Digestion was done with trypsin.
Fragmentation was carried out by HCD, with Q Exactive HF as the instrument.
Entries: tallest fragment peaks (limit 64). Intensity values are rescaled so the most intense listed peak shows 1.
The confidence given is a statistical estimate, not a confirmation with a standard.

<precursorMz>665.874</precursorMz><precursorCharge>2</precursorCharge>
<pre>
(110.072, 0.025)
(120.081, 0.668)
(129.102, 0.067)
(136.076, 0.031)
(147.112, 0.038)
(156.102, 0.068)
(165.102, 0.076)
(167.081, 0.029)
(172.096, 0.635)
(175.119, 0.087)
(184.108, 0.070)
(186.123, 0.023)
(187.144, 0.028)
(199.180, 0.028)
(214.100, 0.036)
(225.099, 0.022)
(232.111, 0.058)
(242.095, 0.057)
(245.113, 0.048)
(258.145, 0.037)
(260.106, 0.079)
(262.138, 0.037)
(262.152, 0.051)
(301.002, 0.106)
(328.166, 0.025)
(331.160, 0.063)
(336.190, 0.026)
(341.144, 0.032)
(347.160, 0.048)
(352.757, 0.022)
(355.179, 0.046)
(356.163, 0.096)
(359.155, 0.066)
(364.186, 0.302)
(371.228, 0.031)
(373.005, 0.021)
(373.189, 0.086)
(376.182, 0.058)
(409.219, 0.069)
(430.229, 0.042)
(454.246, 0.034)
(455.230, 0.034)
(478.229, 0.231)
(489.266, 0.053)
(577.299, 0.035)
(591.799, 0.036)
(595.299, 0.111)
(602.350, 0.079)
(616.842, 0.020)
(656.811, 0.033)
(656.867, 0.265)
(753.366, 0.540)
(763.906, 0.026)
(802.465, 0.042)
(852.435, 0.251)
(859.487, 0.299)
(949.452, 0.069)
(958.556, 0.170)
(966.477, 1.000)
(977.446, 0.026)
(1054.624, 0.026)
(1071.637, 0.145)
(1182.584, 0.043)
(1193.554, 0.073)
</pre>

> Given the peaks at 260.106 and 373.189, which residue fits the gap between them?
The spacing comes out at 113.083. That corresponds to leucine or isoleucine (L/I), residue mass 113.084.

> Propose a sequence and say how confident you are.
QMLVGK(+72.02)LLNDK - 90%

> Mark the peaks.
y7 (859.487), precursor-H2O^2 (656.867), y8 (958.556), y9 (1071.637), b3-NH3 (356.163), b3 (373.189), b2 (260.106), y5 (602.350), y1-H2O (129.102), y3-NH3 (359.155), y3 (376.182), a2 (232.111), b2-H2O (242.095), y4 (489.266), y2-NH3 (245.113), b3-H2O (355.179), y6 (802.465), y1 (147.112), y2 (262.138), b4-H2O (454.246), b4-NH3 (455.230), internal GK(+72.02)L (371.228)

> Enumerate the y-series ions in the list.
y1, y2, y3, y4, y5, y6, y7, y8 and y9.

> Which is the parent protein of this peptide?
Apolipophorins (LOC113210405, A0A9C6UD72, Frankliniella occidentalis), residues 1067 to 1077; number of other genes with the same peptide: 1.

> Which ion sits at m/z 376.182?
m/z 376.182, ion y3, the last 3 residues (NDK), charge 1+.